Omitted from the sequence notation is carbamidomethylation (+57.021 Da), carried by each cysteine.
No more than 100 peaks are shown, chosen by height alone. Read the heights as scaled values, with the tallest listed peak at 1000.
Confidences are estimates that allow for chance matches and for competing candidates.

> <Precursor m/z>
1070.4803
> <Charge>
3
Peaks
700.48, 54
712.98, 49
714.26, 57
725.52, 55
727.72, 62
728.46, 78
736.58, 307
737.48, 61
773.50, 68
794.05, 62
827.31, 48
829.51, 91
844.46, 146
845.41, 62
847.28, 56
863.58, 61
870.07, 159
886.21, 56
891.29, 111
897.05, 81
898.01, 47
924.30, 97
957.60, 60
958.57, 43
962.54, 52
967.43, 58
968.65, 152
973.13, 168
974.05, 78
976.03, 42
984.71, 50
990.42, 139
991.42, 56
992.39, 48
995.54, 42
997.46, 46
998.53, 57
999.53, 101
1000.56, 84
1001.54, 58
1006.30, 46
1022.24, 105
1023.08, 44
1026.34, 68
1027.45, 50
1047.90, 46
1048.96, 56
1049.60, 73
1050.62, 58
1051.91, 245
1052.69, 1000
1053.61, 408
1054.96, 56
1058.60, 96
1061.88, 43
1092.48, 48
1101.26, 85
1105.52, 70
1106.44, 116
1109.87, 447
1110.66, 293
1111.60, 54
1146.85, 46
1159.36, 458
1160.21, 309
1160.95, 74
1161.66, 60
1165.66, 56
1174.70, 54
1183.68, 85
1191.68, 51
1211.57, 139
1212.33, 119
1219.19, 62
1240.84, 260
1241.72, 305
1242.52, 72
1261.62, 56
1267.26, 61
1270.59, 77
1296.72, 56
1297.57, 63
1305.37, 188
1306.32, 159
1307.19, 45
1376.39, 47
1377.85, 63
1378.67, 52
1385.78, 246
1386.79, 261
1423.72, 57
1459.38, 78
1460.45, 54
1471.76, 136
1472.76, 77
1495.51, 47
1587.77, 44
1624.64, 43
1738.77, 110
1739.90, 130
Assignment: LDREWEGLCTYEADPSNTDIANDAANIR
Confidence: 0.90
Modifications: only the fixed ones | Calculated mass: 3208.4367 Da | Intensity explained: 24% | Cleavages seen: 9 of 27 | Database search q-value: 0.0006 | Precursor neutral mass: 3208.419 Da | Order taken from the database: L1-W5, E6-L8, T10-Y11, E12-A13, P15-D19, N22-R28
Assignments:
- 700.48: b5
- 736.58: y14++
- 773.50: y7
- 794.05: y15++
- 829.51: y16++ or b6
- 844.46: y8
- 845.41: y8 iso1
- 870.07: b14++
- 957.60: y9
- 958.57: y9 iso1
- 999.53: b8
- 1106.44: y20++
- 1159.36: b9
- 1160.21: b9 iso1
- 1183.68: b20++
- 1219.19: b21++
- 1423.72: b11
- 1471.76: y14
- 1472.76: y14 iso1
- 1738.77: b14
- 1739.90: b14 iso1

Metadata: The specimen is from Magallana gigas. Conditions of this sample: material: gill mitochondria; extract: phosphoprotein-enriched mitochondrial proteins. Digestion: trypsin. MS2 resolution: low (0.5 m/z tolerance).